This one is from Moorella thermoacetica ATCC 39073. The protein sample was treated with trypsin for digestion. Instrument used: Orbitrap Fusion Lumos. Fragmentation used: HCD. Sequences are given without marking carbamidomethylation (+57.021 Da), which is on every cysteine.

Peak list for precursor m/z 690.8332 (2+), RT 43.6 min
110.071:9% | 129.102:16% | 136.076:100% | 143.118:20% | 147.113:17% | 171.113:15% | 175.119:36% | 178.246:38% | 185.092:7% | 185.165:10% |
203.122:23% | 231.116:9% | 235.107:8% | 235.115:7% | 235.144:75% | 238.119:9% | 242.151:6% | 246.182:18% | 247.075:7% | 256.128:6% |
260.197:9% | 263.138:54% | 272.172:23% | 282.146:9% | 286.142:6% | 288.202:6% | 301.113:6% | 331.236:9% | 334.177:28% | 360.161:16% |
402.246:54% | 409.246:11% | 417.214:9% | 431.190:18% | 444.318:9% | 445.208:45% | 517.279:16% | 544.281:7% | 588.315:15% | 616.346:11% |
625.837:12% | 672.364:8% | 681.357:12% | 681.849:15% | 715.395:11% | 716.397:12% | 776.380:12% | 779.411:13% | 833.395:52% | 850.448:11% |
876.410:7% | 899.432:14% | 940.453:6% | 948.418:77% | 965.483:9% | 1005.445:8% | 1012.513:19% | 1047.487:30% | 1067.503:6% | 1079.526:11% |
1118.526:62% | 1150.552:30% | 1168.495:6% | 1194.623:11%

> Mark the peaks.
175.119  y1
288.202  y2
616.346  y5
779.411  y6
850.448  y7
965.483  y8
1079.526  y9
1150.552  y10
231.116  b2
417.214  y7-NH3^2
203.122  a2
136.076  Imm-Y

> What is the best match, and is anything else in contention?
MVANDAYAEQLR (firm, 98%)
Likely also present: YVAVDGGMADNIR, 2+, precursor 690.83. Ions: b3 334.177, y3 402.246, y4 517.279, y5 588.315, y7 776.380, y8 833.395, y11 1118.526